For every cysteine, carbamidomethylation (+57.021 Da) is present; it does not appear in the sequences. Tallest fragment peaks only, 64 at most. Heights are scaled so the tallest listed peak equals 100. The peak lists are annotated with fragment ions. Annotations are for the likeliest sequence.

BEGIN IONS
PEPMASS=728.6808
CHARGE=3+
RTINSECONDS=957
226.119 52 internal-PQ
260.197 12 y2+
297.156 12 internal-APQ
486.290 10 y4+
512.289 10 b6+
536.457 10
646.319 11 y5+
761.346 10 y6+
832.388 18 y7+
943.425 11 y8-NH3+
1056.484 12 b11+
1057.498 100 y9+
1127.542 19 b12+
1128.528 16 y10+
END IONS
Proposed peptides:
  KPSAGASQEAEAPQADCPELK, probability 90%
Elemental formula: C90H146N26O35S
Monoisotopic mass: 2183.0165 Da
Matched intensity: 97%
Cleavages seen: 8 of 20
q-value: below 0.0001

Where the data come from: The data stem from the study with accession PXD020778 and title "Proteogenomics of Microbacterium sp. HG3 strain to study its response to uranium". The sample is from Microbacterium sp. Conditions of this sample: strain: HG3. The sample was digested using trypsin. Which instrument? Q Exactive HF.